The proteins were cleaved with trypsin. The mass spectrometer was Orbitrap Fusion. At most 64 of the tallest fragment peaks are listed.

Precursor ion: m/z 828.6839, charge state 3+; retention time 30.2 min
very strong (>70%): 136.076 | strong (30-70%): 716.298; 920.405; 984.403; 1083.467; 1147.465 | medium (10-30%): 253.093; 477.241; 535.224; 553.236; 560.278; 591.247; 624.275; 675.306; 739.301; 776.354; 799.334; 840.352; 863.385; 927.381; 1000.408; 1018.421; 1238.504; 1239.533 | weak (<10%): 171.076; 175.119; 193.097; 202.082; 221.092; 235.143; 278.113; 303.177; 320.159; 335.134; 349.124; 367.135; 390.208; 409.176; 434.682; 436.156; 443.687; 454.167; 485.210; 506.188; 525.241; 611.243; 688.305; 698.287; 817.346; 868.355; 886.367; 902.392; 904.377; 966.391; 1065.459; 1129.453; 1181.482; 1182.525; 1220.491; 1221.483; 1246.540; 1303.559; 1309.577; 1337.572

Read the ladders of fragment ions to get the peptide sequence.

The precursor ion at m/z 828.6839 carries charge 3+, so its neutral mass is 2483.030 Da.

Beginning at water plus a proton (19.018), read the y ions from the C-terminus:
y1 175.119: +156.101 = R
y2 303.177: +128.058 = Q
y3 390.208: +87.031 = S
y4 477.241: +87.033 = S
y5 624.275: +147.034 = M(+15.99)
y6 739.301: +115.026 = D
y7 840.352: +101.051 = T
y8 927.381: +87.029 = S
y9 984.403: +57.022 = G
y10 1147.465: +163.062 = Y
y11 1246.540: +99.075 = V
y12 1303.559: +57.019 = G
Mass difference, last y ion to MH+: 1180.48 = an unread stretch

b ladder from the N-terminus, baseline proton = 1.007:
b2 253.093: +252.086 = a gap that could be D + H
b3 367.135: +114.042 = N
b4 454.167: +87.032 = S
b5 553.236: +99.069 = V
b6 716.298: +163.062 = Y
b7 817.346: +101.048 = T
b8 904.377: +87.031 = S
b9 1018.421: +114.044 = N
b10 1181.482: +163.061 = Y
b11 1238.504: +57.022 = G
b12 1337.572: +99.068 = V

From these steps alone: [gap 252.086]NSVYTSNYGVYGSTDM[Oxidation]SSQR.

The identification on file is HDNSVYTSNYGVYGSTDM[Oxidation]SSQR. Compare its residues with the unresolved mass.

252.086 Da is HD, whose residues add up to 252.086.
The whole peptide comes to 2483.030 Da, against 2483.030 measured.

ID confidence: 99%
Labelled peaks:
136.076,imm Y
175.119,y1
193.097,internal YG-CO
202.082,internal NS
221.092,internal YG
253.093,b2
278.113,internal NY
303.177,y2
320.159,internal YGV
335.134,internal NYG
349.124,b3-H2O
367.135,b3
390.208,y3
409.176,b7(2+)
436.156,b4-H2O
443.687,b8-H2O(2+)
454.167,b4
477.241,y4
525.241,a5
535.224,b5-H2O
553.236,b5
560.278,y5-CH4SO
591.247,b10(2+)
611.243,b11-NH3(2+)
624.275,y5
675.306,y6-CH4SO
688.305,a6
698.287,b6-H2O
716.298,b6
739.301,y6
776.354,y7-CH4SO
799.334,b7-H2O
817.346,b7
840.352,y7
863.385,y8-CH4SO
886.367,b8-H2O
904.377,b8
920.405,y9-CH4SO
927.381,y8
984.403,y9
1000.408,b9-H2O
1018.421,b9
1083.467,y10-CH4SO
1129.453,y10-H2O
1147.465,y10
1181.482,b10
1220.491,b11-H2O
1221.483,b11-NH3
1238.504,b11
1246.540,y11
1303.559,y12
1309.577,a12
1337.572,b12